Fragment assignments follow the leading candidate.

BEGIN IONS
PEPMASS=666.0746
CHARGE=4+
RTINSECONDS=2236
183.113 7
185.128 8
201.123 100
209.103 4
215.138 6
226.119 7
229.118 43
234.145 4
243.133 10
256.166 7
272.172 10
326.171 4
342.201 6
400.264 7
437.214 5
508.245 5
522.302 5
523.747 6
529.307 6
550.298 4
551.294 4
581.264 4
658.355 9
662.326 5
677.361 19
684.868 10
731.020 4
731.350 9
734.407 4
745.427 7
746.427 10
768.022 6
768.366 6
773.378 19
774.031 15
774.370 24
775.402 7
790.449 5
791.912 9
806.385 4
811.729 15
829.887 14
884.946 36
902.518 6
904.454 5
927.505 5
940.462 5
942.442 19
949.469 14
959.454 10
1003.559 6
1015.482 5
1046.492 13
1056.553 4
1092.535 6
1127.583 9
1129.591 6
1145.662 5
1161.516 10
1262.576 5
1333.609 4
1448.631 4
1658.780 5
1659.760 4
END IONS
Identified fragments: 272.172 y2 +PR; 400.264 y3 +K; 529.307 y4 +E; 658.355 y5 +E; 773.378 y6 +D; 959.454 y7 +W; 1046.492 y8 +S; 523.747 y8++; 1161.516 y9 +D; 581.264 y9++; 1262.576 y10 +T; 1333.609 y11 +A; 1448.631 y12 +D; 1658.780 y14 +PL; 829.887 y14++; 942.442 y16++ +PQ; 731.020 y19+++ +VAH; 774.031 y20+++ +E; 811.729 y21+++ +I; 229.118 b2 +DL; 342.201 b3 +I; 201.123 a2; 209.103 internal-AH; 215.138 internal-IE-CO; 226.119 internal-PQ; 243.133 internal-IE; 326.171 internal-PLD; 437.214 internal-EVAH; 731.350 y19+++ M+1; 774.370 y20+++ M+1
What it could be:
1. DLIEVAHPQPLDATDSWDEEKPR - confident
Modified residues: none | Monoisotopic mass: 2660.2718 Da | Mass error: -0.9 ppm | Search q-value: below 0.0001 | Source protein: Winged helix-turn-helix domain-containing protein (NEZAVI_LOCUS12064, A0A9P0HJ01) | Location: 483-505 | Precursor neutral mass: 2660.269 Da
Apparently also in the isolation window: VEGEDVLQAEHLPFAQSK, 3+, precursor 666.34. Ions: 234.145 y2; 677.361 y6; 790.449 y7; 927.505 y8; 1056.553 y9; 1127.583 y10

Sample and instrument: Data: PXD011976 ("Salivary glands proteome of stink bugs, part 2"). Source organism: Nezara viridula. The digest was prepared with trypsin. Measurements were performed with Q Exactive Plus as the instrument.